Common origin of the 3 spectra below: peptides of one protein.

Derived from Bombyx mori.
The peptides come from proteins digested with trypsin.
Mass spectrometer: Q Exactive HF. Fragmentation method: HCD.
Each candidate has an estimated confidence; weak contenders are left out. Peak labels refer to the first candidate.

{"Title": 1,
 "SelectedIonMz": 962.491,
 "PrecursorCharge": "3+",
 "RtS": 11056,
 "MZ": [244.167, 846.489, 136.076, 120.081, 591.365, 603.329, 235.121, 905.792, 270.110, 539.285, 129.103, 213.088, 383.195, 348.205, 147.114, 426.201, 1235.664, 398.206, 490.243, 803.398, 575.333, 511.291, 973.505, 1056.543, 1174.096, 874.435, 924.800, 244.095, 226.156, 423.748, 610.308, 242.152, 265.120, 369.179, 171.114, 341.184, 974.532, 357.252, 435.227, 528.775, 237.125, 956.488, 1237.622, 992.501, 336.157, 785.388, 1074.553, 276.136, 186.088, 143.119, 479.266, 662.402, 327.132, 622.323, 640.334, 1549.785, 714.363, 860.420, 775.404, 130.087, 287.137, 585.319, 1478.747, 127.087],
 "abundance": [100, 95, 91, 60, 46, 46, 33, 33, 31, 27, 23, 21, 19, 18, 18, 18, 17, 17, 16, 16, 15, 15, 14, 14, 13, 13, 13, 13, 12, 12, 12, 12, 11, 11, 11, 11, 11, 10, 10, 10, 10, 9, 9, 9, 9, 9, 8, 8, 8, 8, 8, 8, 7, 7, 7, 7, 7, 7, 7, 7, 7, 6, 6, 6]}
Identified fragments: {"147.114": "y1", "244.167": "y2", "357.252": "y3", "591.365": "y5", "662.402": "y6", "846.489": "y8", "423.748": "y8^2", "1235.664": "y12", "1478.747": "y14", "1549.785": "y15", "1174.096": "y22^2", "905.792": "y26^3", "924.800": "y27^3", "171.114": "b2", "383.195": "b4", "539.285": "b6", "640.334": "b7", "803.398": "b8", "874.435": "b9", "973.505": "b10", "1074.553": "b11", "1237.622": "b12", "129.103": "y1-H2O", "130.087": "y1-NH3", "226.156": "y2-H2O", "479.266": "y9-NH3^2", "622.323": "b7-H2O", "785.388": "b8-H2O", "1056.543": "b11-H2O", "143.119": "a2", "511.291": "a6", "775.404": "a8", "956.488": "prec-H2O^3", "186.088": "int AN", "213.088": "int PD", "235.121": "int PH", "237.125": "int TY-CO", "244.095": "int NE", "265.120": "int TY", "270.110": "int GPD", "276.136": "int FQ", "327.132": "int GPDG", "336.157": "int TYA", "348.205": "int PHI", "369.179": "int PDGV", "435.227": "int VTYA", "490.243": "int PSAPH", "603.329": "int PSAPHI", "120.081": "imm F", "136.076": "imm Y"}
Best candidate: IGPDGVTYAVTYVANEGGFQPSAPHIPK [99%]

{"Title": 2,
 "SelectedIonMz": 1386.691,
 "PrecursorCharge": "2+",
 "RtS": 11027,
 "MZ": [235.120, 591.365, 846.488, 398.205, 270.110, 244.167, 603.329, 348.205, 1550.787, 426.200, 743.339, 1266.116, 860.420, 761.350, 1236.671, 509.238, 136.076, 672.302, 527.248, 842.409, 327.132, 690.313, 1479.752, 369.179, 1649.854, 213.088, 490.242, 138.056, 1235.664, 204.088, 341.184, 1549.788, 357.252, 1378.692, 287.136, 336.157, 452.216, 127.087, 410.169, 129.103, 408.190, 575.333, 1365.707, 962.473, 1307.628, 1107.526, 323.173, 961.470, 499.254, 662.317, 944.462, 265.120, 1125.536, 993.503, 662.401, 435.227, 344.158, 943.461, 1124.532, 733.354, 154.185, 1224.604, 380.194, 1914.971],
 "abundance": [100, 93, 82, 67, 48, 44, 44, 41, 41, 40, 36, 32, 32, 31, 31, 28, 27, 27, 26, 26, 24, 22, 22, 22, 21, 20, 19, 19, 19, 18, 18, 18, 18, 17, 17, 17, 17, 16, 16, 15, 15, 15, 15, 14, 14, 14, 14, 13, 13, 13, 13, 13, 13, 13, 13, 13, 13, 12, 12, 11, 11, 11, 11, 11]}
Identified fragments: {"244.167": "y2", "357.252": "y3", "591.365": "y5", "662.401": "y6", "846.488": "y8", "1235.664": "y12", "1549.788": "y15", "270.110": "b3", "327.132": "b4", "426.200": "b5", "527.248": "b6", "690.313": "b7", "761.350": "b8", "860.420": "b9", "961.470": "b10", "1124.532": "b11", "129.103": "y1-H2O", "408.190": "b5-H2O", "509.238": "b6-H2O", "672.302": "b7-H2O", "743.339": "b8-H2O", "842.409": "b9-H2O", "943.461": "b10-H2O", "127.087": "a2", "398.205": "a5", "499.254": "a6", "662.317": "a7", "733.354": "a8", "213.088": "int PD", "235.120": "int PH", "265.120": "int TY", "336.157": "int TYA", "348.205": "int PHI", "369.179": "int PDGV", "435.227": "int VTYA", "490.242": "int PSAPH", "603.329": "int PSAPHI", "136.076": "imm Y", "944.462": "b10-H2O iso1", "962.473": "b10 iso1", "1125.536": "b11 iso1"}
Best candidate: GPDGVTYAVTYVANEGGFQPSAPHIPK [99%]

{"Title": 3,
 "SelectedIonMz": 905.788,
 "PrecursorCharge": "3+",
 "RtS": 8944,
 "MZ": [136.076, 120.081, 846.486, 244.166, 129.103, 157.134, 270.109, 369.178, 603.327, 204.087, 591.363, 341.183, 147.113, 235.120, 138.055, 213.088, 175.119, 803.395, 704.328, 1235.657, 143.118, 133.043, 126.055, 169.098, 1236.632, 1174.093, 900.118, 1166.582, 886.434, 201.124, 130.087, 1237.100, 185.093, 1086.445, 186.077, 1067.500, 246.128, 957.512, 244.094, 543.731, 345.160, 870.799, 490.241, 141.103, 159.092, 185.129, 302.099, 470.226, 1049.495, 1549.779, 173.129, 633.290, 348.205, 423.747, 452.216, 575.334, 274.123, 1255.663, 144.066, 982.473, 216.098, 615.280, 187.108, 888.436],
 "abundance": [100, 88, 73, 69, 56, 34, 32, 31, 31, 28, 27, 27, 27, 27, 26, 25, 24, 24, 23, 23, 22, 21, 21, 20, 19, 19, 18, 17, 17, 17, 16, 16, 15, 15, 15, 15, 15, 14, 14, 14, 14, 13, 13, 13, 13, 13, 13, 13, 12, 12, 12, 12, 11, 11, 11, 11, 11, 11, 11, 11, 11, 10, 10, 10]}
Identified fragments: {"147.113": "y1", "244.166": "y2", "591.363": "y5", "846.486": "y8", "423.747": "y8^2", "1235.657": "y12", "1549.779": "y15", "1174.093": "y22^2", "213.088": "b2", "270.109": "b3", "369.178": "b4", "470.226": "b5", "633.290": "b6", "704.328": "b7", "803.395": "b8", "1067.500": "b10", "1166.582": "b11", "129.103": "y1-H2O", "130.087": "y1-NH3", "957.512": "y9-NH3", "452.216": "b5-H2O", "615.280": "b6-H2O", "886.434": "b9-H2O", "1049.495": "b10-H2O", "185.093": "a2", "341.183": "a4", "900.118": "prec-NH3^3", "141.103": "int AP-CO", "169.098": "int AP", "173.129": "int VT-CO", "201.124": "int VT", "216.098": "int NE-CO", "235.120": "int PH", "244.094": "int NE", "348.205": "int PHI", "490.241": "int PSAPH", "603.327": "int PSAPHI", "120.081": "imm F", "136.076": "imm Y"}
Best candidate: PDGVTYAVTYVANEGGFQPSAPHIPK [99%]

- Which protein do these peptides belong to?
  LCP18 (692371, O96052).

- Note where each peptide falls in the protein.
  IGPDGVTYAVTYVANEGGFQPSAPHIPK (77-104), GPDGVTYAVTYVANEGGFQPSAPHIPK (78-104), PDGVTYAVTYVANEGGFQPSAPHIPK (79-104).

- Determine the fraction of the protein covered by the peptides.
  Sequence coverage: 28/105 residues, 27%.